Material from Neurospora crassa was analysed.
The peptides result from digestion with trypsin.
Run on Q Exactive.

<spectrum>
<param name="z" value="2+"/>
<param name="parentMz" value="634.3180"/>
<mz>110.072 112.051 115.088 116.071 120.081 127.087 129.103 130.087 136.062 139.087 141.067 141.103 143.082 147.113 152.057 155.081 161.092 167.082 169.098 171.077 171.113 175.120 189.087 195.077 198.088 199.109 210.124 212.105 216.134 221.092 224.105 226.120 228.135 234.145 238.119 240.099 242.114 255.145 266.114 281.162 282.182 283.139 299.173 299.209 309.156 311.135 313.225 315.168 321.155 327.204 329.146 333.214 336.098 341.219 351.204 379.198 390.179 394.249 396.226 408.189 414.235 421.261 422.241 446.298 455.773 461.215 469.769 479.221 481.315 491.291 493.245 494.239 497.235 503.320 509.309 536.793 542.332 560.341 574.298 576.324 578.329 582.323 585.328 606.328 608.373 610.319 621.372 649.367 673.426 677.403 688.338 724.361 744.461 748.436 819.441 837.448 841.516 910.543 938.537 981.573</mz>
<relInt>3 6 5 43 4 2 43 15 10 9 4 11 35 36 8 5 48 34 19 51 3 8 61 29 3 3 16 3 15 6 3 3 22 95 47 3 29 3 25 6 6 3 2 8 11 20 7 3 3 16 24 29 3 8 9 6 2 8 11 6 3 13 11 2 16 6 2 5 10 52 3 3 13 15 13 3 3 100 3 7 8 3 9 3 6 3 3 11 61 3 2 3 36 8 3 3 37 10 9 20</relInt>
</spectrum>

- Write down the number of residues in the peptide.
  Peptide length = 13 residues.

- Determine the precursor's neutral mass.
  That works out to 1266.621 Da: (m/z − 1.00728) × 2.

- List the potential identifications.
  STAS[Phospho]PAIGGLVSK - near certain

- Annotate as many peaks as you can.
  m/z 560.341: y6
m/z 234.145: y2
m/z 673.426: y7
m/z 189.087: b2
m/z 491.291: y11-H3PO4^2
m/z 171.077: b2-H2O
m/z 161.092: a2
m/z 129.103: y1-H2O
m/z 841.516: y9
m/z 147.113: y1
m/z 744.461: y8
m/z 333.214: y3
m/z 242.114: b3-H2O
m/z 329.146: b4-H3PO4
m/z 228.135: internal IGG
m/z 981.573: y11-H3PO4
m/z 169.098: internal PA
m/z 327.204: internal GGLV
m/z 455.773: y10-H3PO4^2
m/z 216.134: y2-H2O
m/z 503.320: y5
m/z 130.087: y1-NH3
m/z 509.309: internal PAIGGL
m/z 421.261: y9^2
m/z 497.235: b6-H3PO4
m/z 141.103: internal PA-CO
m/z 396.226: internal PAIGG
m/z 910.543: y10-H3PO4
m/z 585.328: p-H3PO4^2
m/z 341.219: internal IGGL
m/z 282.182: internal PAI
m/z 171.113: internal IG
m/z 336.098: internal AS[Phospho]P
m/z 610.319: b7-H3PO4
m/z 724.361: b9-H3PO4
m/z 837.448: b10-H3PO4
m/z 542.332: y6-H2O
m/z 299.173: internal AIGG
m/z 446.298: y4

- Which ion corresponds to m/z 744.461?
  That's y8 at m/z 744.461, in other words the last 8 residues (AIGGLVSK), charge 1+.

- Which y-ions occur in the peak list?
  y1, y2, y3, y4, y5, y6, y7, y8 and y9.

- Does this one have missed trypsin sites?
  The peptide contains none.